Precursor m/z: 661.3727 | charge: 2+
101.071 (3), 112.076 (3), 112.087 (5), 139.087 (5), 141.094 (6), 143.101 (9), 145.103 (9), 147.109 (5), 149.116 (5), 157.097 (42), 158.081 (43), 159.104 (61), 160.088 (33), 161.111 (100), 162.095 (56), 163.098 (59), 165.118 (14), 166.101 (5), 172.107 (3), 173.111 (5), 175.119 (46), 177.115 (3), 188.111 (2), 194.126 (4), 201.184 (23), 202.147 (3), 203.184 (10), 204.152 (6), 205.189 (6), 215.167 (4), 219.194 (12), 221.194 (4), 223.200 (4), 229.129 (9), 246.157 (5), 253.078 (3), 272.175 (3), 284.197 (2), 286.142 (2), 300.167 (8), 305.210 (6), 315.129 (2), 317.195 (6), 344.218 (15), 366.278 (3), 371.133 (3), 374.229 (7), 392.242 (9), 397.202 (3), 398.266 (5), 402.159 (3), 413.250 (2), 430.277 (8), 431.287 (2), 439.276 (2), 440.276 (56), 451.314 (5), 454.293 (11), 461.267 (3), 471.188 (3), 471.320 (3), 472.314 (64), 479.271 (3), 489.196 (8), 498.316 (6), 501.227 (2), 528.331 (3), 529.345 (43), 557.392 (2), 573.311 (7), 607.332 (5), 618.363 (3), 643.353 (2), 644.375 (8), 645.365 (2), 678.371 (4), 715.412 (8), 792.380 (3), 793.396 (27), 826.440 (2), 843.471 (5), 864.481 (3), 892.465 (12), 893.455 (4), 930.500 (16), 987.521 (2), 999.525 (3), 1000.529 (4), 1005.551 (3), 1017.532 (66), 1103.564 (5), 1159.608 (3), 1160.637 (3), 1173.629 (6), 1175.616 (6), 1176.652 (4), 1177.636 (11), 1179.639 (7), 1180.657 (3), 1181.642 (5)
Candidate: [+304.2054]-SSQADVIAAR - secure
PTMs: an iTRAQ 8-plex tag on the N-terminus
Chemical formula: C48[13C]7H96N17[15N]O19
Monoisotopic mass: 1320.7304 Da
Precursor error: +0.3 ppm
Matched intensity: 22%
Backbone bonds with an ion: 9 of 9
From protein: Uncharacterized protein (PTTT1_LOCUS51080, A0A8J9X8U1)
Location: 321-330
Taxon: Phaeodactylum tricornutum
Peak assignments: 175.12: y1, 529.35: y5, 793.40: b5, 930.50: y9, 892.47: b6, 392.24: b1, 229.13: y2-17, 300.17: y3-17, 715.41: y7, 430.28: y4, 644.38: y6, 317.20: y3, 305.21: whole tag, 246.16: y2, 607.33: b3, 843.47: y8, 112.09: imm R-17, 678.37: b4, 479.27: b2, 461.27: b2-18, 1005.55: b7, 402.16: int. SQAD, 101.07: imm Q, 826.44: y8-17, 286.14: int. ADV, 413.25: y4-17, 284.20: int. VIA, 315.13: int. QAD

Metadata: The sample derives from Phaeodactylum tricornutum. enzyme=trypsin. For these measurements the instrument was LTQ Orbitrap Velos.